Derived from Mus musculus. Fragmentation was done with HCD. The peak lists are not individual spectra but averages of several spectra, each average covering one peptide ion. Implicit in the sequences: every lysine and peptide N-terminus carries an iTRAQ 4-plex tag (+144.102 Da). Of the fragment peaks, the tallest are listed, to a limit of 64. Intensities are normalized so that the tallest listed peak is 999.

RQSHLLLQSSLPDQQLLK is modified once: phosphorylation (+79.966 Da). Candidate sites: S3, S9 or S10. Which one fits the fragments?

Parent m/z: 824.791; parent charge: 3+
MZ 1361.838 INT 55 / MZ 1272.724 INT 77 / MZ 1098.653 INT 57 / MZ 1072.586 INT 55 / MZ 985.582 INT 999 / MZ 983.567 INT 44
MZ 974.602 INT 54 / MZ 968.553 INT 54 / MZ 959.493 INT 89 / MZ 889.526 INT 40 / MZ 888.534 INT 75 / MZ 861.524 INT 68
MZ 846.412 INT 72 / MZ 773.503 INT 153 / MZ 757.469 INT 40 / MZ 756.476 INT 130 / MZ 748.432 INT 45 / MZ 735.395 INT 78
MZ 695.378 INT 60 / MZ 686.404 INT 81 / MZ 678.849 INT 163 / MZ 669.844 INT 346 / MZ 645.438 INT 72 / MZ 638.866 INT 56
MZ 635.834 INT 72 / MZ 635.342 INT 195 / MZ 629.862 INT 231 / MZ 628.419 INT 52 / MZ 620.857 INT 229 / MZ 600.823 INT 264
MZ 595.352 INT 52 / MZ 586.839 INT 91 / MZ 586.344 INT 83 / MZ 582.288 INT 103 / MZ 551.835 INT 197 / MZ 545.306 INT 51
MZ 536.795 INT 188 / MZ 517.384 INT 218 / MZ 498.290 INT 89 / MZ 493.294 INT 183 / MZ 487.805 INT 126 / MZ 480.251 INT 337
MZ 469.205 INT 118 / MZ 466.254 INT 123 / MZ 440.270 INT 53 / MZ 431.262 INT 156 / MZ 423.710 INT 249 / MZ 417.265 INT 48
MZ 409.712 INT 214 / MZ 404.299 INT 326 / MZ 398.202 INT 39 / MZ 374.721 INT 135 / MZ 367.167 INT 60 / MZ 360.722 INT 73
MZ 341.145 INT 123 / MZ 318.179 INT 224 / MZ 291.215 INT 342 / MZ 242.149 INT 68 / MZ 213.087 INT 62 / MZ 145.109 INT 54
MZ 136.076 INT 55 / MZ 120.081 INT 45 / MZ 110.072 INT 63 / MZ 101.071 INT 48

Placement on S3 fits b(5)^2+ at 423.710, b(6)^2+ at 480.251 and b(8)^2+ at 600.823; placement on S9 does not. S3 fits b(5)^2+ at 423.710, b(6)^2+ at 480.251 and b(8)^2+ at 600.823; the alternative, S10, fails to. The modification is located at S3, i.e. RQS(ph)HLLLQSSLPDQQLLK.

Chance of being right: 99%
Annotated peaks: 101.071 Q immonium; 110.072 H immonium; 145.109 cleaved tag; 213.087 PD internal; 242.149 LQ internal; 291.215 y(1); 318.179 b(4)-H3PO4^2+; 341.145 PDQ internal; 367.167 b(4)^2+; 374.721 b(5)-H3PO4^2+; 404.299 y(2); 423.710 b(5)^2+; 431.262 b(6)-H3PO4^2+; 469.205 PDQQ internal; 480.251 b(6)^2+; 487.805 b(7)-H3PO4^2+; 493.294 y(7)^2+; 498.290 b(3)-H3PO4; 517.384 y(3); 536.795 b(7)^2+; 551.835 b(8)-H3PO4^2+; 582.288 PDQQL internal; 595.352 b(9)-H3PO4^2+; 600.823 b(8)^2+; 628.419 y(4)-NH3; 638.866 b(10)-H3PO4^2+; 645.438 y(4); 678.849 b(10)-H2O^2+; 695.378 PDQQLL internal; 735.395 b(11)-H2O^2+; 748.432 b(5)-H3PO4; 756.476 y(5)-NH3; 757.469 y(5)-NH3 iso1; 773.503 y(5); 846.412 b(5); 861.524 b(6)-H3PO4; 888.534 y(6); 889.526 y(6) iso1; 959.493 b(6); 968.553 y(7)-NH3; 974.602 b(7)-H3PO4; 985.582 y(7); 1072.586 b(7); 1272.724 y(10)